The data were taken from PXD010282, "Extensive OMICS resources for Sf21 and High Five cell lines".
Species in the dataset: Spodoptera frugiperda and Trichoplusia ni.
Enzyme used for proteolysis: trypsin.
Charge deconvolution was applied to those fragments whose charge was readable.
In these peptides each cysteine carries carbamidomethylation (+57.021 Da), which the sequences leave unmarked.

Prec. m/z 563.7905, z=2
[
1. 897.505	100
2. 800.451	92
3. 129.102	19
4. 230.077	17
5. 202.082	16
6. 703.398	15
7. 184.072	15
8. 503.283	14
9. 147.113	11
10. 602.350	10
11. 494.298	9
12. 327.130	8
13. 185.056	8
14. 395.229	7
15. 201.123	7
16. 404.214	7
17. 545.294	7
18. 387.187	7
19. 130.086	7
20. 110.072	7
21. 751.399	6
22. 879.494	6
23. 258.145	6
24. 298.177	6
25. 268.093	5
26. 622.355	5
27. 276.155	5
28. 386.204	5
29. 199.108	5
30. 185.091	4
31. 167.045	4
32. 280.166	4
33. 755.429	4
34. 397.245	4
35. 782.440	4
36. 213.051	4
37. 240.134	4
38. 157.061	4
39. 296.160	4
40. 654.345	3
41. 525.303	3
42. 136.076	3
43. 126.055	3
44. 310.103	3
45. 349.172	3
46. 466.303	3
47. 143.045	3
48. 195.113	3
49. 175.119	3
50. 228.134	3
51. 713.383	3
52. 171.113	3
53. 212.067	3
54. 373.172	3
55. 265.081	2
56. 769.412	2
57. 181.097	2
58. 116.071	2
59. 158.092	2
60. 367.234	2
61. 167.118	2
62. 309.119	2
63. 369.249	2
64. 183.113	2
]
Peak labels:
mz,ion
147.113,y1
276.155,y2
404.214,y3
503.283,y4
602.350,y5
703.398,y6
800.451,y7
897.505,y8
230.077,b2
327.130,b3
129.102,y1-H2O
130.086,y1-NH3
258.145,y2-H2O
386.204,y3-H2O
387.187,y3-NH3
782.440,y7-H2O
879.494,y8-H2O
212.067,b2-H2O
213.051,b2-NH3
309.119,b3-H2O
310.103,b3-NH3
202.082,a2
167.118,internal-PP-CO
171.113,internal-PT-CO
181.097,internal-PT-H2O
183.113,internal-TV-H2O
195.113,internal-PP
199.108,internal-PT
201.123,internal-TV
228.134,internal-VQ
280.166,internal-PTV-H2O
296.160,internal-PPT
298.177,internal-PTV
395.229,internal-PPTV
397.245,internal-PTVV
494.298,internal-PPTVV
525.303,internal-PTVVQ
622.355,internal-PPTVVQ
654.345,internal-PTVVQE
Plausible peptides: {"NDPPTVVQEK": 0.99}
Modified residues: none; Calculated mass: 1125.5666 Da; Order taken from the database: N1-D2